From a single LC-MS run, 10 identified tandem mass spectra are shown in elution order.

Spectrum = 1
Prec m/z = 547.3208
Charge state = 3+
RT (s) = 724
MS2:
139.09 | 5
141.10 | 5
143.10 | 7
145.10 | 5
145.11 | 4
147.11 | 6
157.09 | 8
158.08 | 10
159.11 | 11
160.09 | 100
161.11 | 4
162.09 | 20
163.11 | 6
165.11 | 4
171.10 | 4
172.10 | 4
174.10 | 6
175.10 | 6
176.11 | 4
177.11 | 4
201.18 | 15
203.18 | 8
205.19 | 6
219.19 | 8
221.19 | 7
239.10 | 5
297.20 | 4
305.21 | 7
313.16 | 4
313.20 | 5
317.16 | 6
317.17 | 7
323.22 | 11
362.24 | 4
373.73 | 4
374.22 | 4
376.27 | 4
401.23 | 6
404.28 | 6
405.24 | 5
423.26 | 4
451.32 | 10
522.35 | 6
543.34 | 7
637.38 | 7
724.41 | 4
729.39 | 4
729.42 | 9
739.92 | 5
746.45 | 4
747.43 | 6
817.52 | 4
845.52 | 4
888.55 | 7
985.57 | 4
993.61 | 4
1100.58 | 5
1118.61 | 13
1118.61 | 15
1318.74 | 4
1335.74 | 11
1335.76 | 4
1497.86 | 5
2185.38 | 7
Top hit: (itraq8)-VRGEVASDAK(itraq8), probability 99%
Matched intensity: 19%
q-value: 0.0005
From protein: Galectin-1 (Lgals1, P16045)
Protein positions: 20-29
Species: Mus musculus
Marked peaks:
ion	m/z
tag ion	305.21
b4^2	373.73
b1	404.28
b5^2	423.26
y1	451.32
y2	522.35
y3	637.38
y4	724.41
b4-17	729.42
b4	746.45
a5	817.52
b5	845.52
b7-18	985.57
b8-18	1100.58
b8	1118.61

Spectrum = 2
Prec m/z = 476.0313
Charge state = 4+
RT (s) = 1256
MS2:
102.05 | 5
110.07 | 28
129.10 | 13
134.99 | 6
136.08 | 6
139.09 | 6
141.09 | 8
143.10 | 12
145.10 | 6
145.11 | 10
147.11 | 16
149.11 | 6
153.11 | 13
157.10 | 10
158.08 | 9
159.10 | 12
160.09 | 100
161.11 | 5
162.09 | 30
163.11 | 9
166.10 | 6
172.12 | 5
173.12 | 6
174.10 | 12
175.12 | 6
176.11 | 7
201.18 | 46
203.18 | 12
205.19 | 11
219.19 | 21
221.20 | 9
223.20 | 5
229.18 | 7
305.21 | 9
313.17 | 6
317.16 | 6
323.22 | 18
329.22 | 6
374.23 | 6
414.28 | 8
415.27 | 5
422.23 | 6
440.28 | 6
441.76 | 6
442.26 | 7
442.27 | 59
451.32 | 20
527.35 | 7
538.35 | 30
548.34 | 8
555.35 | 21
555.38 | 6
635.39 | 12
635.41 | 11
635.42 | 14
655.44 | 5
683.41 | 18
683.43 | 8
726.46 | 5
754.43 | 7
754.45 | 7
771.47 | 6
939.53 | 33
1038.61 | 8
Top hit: (itraq8)-HLQAQGVEVPSK(itraq8), probability 99%
Matched intensity: 31%
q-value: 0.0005
From protein: Eukaryotic translation initiation factor 5B (Eif5b, Q05D44)
Protein positions: 424-435
Species: Mus musculus
Marked peaks:
ion	m/z
E immonium	102.05
H immonium	110.07
tag ion	305.21
a1	414.28
b5^2	441.76
b1	442.27
y1	451.32
a2	527.35
y2	538.35
b2	555.35
b3	683.41
a4	726.46
b4	754.45
b6	939.53

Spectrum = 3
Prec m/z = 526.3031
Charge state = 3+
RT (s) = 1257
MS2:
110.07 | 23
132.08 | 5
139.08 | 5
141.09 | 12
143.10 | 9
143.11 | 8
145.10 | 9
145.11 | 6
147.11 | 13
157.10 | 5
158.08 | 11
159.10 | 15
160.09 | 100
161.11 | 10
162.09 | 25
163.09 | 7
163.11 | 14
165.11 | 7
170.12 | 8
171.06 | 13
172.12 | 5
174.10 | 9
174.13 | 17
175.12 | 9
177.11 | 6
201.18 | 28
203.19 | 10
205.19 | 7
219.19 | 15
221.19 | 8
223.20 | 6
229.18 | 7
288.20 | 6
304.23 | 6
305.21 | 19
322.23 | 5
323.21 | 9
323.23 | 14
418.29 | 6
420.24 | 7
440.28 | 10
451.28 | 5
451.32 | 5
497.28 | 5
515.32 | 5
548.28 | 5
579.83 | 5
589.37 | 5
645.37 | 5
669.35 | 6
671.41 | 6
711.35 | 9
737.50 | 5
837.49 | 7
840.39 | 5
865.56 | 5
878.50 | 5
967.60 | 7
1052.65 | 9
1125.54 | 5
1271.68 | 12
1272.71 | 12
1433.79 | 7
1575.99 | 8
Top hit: (itraq8)-K(itraq8)EYEMLR, probability 90%
Matched intensity: 9%
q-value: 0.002
Marked peaks:
ion	m/z
y1	175.12
y2	288.20
b3^2	515.32
b4^2	579.83
b5^2	645.37
y5	711.35
b1	737.50
y6	840.39
b5-18	1271.68

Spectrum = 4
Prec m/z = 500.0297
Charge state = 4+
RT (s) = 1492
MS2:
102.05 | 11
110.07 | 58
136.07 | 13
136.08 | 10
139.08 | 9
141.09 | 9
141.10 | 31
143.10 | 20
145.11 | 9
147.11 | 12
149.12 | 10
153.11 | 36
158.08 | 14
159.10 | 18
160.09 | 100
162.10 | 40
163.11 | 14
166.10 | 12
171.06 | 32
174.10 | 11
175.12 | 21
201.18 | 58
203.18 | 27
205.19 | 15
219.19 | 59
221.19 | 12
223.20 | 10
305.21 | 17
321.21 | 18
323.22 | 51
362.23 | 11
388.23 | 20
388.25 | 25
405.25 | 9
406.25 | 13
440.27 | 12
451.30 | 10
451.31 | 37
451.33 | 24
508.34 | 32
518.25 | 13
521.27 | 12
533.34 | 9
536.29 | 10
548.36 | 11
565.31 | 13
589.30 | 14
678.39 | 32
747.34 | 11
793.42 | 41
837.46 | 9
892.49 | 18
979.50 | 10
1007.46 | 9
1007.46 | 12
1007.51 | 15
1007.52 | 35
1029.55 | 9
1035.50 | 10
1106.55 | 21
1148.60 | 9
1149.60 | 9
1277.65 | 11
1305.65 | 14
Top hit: (itraq8)-RQC(cam)EEVAQALGK(itraq8), probability 90%
Matched intensity: 12%
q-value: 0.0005
From protein: Galactokinase (Galk1, Q9R0N0)
Protein positions: 241-252
Species: Mus musculus
Marked peaks:
ion	m/z
E immonium	102.05
y1	451.31
y2	508.34
b7^2	589.30
b5	1007.51
b6	1106.55
a8	1277.65
b8	1305.65

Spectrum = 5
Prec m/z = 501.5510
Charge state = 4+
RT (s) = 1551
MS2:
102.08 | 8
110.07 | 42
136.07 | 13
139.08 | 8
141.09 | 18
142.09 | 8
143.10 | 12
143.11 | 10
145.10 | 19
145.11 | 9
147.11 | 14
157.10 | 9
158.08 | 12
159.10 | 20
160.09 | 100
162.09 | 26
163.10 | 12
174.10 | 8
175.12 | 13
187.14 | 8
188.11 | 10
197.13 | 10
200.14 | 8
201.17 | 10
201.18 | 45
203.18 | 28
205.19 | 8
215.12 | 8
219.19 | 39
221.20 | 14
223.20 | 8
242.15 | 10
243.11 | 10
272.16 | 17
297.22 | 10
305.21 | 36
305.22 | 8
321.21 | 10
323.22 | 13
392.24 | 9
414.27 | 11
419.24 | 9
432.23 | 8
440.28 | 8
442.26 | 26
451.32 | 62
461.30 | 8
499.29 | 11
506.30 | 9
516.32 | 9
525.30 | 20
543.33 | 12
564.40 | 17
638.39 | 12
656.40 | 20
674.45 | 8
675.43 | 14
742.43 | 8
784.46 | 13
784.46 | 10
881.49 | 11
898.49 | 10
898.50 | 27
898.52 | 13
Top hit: (itraq8)-HTLQNINSVQLK(itraq8), probability 99%
Matched intensity: 29%
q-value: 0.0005
From protein: Cytoskeleton-associated protein 5 (Ckap5, A2AGT5)
Protein positions: 201-212
Species: Mus musculus
Marked peaks:
ion	m/z
H immonium	110.07
b2^2	272.16
b1	442.26
y1	451.32
b6^2	506.30
b2-18	525.30
b2	543.33
y2	564.40
b3-18	638.39
b3	656.40
y3-18	674.45
y3-17	675.43
b4	784.46
b5-17	881.49
b5	898.50

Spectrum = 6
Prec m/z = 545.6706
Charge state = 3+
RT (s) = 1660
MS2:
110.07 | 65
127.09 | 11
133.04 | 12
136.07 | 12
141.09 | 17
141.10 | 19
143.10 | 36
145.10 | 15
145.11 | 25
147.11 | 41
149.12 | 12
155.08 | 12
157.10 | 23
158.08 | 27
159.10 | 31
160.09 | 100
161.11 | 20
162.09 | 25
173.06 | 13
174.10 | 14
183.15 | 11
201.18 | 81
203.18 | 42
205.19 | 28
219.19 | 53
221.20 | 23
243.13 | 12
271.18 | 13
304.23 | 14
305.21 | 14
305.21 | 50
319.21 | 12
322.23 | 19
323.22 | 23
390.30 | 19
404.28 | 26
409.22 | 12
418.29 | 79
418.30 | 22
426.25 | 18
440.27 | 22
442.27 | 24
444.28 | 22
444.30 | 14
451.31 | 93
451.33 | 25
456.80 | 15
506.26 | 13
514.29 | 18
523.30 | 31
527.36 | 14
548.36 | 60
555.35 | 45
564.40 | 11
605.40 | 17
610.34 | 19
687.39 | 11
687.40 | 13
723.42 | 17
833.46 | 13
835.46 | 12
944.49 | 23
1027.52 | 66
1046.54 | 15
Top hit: (itraq8)-RPILQLSPPGPR, probability 90%
Matched intensity: 11%
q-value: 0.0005
From protein: Formin-binding protein 4 (Fnbp4, Q6ZQ03)
Protein positions: 13-24
Species: Mus musculus
Marked peaks:
ion	m/z
b2-17^2	271.18
tag ion	305.21
y4-17	409.22
y4	426.25
b5^2	456.80
y5	523.30
y6	610.34
y7	723.42
y8-18	833.46

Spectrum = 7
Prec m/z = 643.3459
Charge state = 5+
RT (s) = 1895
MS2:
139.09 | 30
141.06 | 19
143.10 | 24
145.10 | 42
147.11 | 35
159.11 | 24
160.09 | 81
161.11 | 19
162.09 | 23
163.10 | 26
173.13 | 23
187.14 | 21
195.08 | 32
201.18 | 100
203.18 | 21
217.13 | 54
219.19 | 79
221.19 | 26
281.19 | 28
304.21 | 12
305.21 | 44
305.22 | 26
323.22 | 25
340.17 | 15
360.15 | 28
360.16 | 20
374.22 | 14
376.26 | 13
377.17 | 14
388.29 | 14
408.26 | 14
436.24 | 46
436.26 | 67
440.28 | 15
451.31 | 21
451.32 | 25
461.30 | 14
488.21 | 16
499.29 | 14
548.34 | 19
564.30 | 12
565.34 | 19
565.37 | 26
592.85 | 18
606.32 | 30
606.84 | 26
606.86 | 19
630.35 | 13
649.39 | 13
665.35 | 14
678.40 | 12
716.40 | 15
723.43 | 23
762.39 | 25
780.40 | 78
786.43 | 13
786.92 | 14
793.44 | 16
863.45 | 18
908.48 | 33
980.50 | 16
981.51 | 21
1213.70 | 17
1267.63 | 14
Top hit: (itraq8)-MQTDK(itraq8)PFDQTTISLQM(ox)GTNK(itraq8), probability 90%
Matched intensity: 22%
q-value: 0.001
From protein: Calponin-3 (Cnn3, Q9DAW9)
Protein positions: 193-212
Species: Mus musculus
Marked peaks:
ion	m/z
a1	408.26
b1	436.26
y1	451.32
y2-17	548.34
y2	565.37
b5^2	606.84
y3-17	649.39
b3	665.35
y4	723.43
b4-18	762.39
b4	780.40
b8^2	786.43
y6-18	980.50
y6-17	981.51

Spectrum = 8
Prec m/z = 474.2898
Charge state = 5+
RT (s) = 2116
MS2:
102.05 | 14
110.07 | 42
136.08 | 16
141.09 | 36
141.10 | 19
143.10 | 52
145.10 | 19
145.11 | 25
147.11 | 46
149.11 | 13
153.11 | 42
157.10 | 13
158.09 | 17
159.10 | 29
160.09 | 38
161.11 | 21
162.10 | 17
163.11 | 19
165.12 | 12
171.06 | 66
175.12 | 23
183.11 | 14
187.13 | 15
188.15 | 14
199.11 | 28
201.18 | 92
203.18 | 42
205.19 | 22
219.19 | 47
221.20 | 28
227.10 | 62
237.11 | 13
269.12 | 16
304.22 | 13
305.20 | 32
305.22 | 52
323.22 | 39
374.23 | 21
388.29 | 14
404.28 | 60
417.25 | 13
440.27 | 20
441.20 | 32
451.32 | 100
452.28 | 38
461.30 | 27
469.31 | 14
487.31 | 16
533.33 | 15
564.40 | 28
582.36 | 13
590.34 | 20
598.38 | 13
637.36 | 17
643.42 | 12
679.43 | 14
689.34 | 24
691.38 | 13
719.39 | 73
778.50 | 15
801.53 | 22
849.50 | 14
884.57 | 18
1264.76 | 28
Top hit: (itraq8)-VEGEIK(itraq8)VPEVDIK(itraq8), probability 99%
Matched intensity: 19%
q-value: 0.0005
From protein: AHNAK nucleoprotein (Ahnak, E9Q616)
Species: Mus musculus
Marked peaks:
ion	m/z
E immonium	102.05
b1	404.28
y1	451.32
y2	564.40
b3	590.34
y3	679.43
b4	719.39
y4	778.50
b6	1264.76

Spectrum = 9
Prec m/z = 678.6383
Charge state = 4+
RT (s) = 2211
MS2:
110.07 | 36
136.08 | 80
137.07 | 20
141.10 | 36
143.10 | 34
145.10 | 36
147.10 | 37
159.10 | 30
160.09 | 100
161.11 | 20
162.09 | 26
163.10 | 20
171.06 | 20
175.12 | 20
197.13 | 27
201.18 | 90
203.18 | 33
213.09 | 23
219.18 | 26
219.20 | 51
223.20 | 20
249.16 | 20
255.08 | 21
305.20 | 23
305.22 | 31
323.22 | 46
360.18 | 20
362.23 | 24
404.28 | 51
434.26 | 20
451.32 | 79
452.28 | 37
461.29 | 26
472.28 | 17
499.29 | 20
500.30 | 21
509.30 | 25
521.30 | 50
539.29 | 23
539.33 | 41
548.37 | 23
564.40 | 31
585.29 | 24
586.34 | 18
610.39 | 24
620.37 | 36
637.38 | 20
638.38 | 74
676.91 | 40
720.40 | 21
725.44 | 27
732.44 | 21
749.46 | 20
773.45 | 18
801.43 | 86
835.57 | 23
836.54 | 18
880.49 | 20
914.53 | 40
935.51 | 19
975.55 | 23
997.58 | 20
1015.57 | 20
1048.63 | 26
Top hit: (itraq8)-FSVYITESQPDLSGK(itraq8)K(itraq8), probability 90%
Matched intensity: 30%
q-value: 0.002
From protein: Translation initiation factor eIF2B subunit alpha (Eif2b1, Q99LC8)
Protein positions: 148-163
Species: Mus musculus
Marked peaks:
ion	m/z
Y immonium	136.08
y1	451.32
b1	452.28
b2-18	521.30
a3	610.39
b3-18	620.37
b3	638.38
y7^2	676.91
y8-17^2	732.44
a4	773.45
b4	801.43
b5	914.53
b6-18	997.58
b6	1015.57

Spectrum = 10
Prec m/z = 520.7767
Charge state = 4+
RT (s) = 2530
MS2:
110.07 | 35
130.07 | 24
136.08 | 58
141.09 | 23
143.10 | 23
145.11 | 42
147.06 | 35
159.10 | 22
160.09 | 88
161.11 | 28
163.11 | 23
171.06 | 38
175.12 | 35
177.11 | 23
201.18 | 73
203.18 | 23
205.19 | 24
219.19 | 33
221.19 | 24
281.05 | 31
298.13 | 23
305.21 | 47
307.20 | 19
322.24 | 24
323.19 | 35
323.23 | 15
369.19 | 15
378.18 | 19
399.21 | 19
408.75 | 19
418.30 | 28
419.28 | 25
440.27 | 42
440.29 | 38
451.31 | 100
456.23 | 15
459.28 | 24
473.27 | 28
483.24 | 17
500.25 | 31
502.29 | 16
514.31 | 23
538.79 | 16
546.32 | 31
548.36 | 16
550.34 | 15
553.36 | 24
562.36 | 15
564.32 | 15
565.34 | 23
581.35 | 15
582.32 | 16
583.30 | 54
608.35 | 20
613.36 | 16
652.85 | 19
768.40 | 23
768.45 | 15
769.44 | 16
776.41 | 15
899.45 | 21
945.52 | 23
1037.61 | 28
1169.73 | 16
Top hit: (itraq8)-RAGLNEMVEYITHSR, probability 98%
Matched intensity: 17%
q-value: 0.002
From protein: Serine/threonine-protein phosphatase 2A 56 kDa regulatory subunit (Ppp2r5d, Q7TNL5)
Protein positions: 139-153
Species: Mus musculus
Marked peaks:
ion	m/z
H immonium	110.07
Y immonium	136.08
y1	175.12
y3	399.21
b5^2	408.75
b6^2	473.27
y4	500.25
b7^2	538.79
b9^2	652.85
y6	776.41
b6	945.52

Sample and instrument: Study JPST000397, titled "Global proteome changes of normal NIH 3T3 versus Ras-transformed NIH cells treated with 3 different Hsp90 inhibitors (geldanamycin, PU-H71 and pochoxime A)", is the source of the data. The sample is from Mus musculus. Cell pellets after 24 h inhibitor or DMSO treatment; tryptic digestion, iTRAQ 8-plex labelling, peptide fractionation, LC-MS/MS on TripleTOF 5600, quantification with ProteinPilot. Experimental condition: material: cultured fibroblast cells; time: 24 h treatment; medium: DMEM with 10% fetal bovine serum; mixed in run: normal NIH-3T3 and Ras-transformed NIH-3T3 cells treated with vehicle (DMSO), geldanamycin, PU-H71 or pochoxime A. Protease used: trypsin. Mass spectrometer used: TripleTOF 5600.